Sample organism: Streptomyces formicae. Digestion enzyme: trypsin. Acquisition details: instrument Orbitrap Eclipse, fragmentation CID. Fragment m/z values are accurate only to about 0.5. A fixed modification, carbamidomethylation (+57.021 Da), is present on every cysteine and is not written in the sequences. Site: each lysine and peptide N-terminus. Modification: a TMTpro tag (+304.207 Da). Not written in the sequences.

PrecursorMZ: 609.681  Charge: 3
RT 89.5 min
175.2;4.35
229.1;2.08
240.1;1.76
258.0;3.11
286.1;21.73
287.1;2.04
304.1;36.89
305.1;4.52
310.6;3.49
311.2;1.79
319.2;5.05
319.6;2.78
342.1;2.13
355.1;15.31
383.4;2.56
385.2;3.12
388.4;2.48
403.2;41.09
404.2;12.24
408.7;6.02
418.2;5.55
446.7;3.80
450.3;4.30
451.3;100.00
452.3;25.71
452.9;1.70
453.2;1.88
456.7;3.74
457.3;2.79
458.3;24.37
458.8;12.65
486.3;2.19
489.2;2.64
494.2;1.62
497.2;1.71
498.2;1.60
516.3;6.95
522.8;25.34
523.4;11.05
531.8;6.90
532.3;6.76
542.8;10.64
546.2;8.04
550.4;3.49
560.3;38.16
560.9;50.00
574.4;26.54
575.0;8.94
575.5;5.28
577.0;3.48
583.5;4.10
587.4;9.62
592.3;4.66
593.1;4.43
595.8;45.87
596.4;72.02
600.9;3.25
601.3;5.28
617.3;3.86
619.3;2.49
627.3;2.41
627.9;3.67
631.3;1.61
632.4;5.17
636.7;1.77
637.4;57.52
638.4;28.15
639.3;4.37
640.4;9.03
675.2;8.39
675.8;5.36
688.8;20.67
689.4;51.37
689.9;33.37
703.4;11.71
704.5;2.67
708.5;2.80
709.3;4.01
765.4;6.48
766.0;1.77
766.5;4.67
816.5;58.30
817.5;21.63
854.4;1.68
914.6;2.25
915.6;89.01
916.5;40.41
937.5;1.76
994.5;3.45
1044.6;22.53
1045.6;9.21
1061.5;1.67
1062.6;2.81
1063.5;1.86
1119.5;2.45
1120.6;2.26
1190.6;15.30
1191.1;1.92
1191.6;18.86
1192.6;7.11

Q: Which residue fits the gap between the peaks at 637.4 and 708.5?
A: A residue mass of 71.0, that of alanine (A), matches the observed gap of 71.1.

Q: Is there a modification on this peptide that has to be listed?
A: No, nothing to report.

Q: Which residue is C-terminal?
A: Lysine [K].

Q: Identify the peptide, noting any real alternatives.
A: LGVPDEFGAWK - confident, 98%

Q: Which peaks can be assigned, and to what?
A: 451.3 (y1), 637.4 (y2), 319.2 (y2(2+)), 708.5 (y3), 765.4 (y4), 456.7 (y5(2+)), 627.3 (y8(2+)), 418.2 (b1), 574.4 (b3), 915.6 (b6), 458.3 (b6(2+)), 1062.6 (b7), 531.8 (b7(2+)), 1119.5 (b8), 560.3 (b8(2+)), 1190.6 (b9), 595.8 (b9(2+)), 689.4 (b10(2+)), 1044.6 (b7-18), 522.8 (b7-18(2+)), 452.3 (y1 isotope), 638.4 (y2 isotope), 916.5 (b6 isotope), 1045.6 (b7-18 isotope), 1063.5 (b7 isotope)

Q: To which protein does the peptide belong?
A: 1,4-alpha-glucan branching enzyme GlgB (glgB, A0A291QGH9), residues 806 to 816.